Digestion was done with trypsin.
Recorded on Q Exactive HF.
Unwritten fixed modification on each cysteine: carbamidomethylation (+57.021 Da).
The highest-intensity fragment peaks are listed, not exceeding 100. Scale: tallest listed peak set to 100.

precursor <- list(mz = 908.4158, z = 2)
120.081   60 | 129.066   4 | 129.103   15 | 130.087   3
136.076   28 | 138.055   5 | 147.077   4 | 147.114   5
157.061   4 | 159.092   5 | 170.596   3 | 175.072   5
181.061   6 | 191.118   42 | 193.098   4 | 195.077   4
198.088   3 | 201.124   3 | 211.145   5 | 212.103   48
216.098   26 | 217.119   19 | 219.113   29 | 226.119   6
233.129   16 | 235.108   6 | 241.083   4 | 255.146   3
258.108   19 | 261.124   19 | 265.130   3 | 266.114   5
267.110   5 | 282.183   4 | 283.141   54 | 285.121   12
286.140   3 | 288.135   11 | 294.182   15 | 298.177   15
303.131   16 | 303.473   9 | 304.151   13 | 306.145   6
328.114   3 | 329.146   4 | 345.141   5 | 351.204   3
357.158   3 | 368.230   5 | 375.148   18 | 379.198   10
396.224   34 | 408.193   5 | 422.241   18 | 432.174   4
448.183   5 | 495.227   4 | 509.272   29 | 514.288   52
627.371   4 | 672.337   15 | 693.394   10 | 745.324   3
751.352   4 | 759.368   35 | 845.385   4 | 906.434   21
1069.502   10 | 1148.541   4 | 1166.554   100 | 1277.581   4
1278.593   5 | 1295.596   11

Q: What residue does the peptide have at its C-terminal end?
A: Lysine (K)

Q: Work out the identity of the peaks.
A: 147.114 [y1+], 294.182 [y2+], 422.241 [y4+], 509.272 [y5+], 672.337 [y6+], 759.368 [y7+], 906.434 [y8+], 1069.502 [y9+], 1166.554 [y10+], 1295.596 [y11+], 219.113 [b2+], 306.145 [b3+], 129.103 [y1-H2O+], 130.087 [y1-NH3+], 1148.541 [y10-H2O+], 1277.581 [y11-H2O+], 288.135 [b3-H2O+], 191.118 [a2+], 129.066 [int. GA], 147.077 [int. SS-CO], 157.061 [int. SS-H2O], 175.072 [int. SS], 198.088 [int. SQ-H2O], 216.098 [int. SQ], 233.129 [int. PY-CO], 235.108 [int. FS], 258.108 [int. QE], 261.124 [int. PY], 285.121 [int. SSQ-H2O], 303.131 [int. SSQ], 345.141 [int. SQE], 408.193 [int. PYF], 432.174 [int. SSQE], 495.227 [int. PYFS], 745.324 [int. PYFSYS], 120.081 [imm F], 136.076 [imm Y], 1278.593 [y11-H2O+ 13C]

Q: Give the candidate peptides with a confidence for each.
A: AFSSQEPYFSYSGAFK (99%)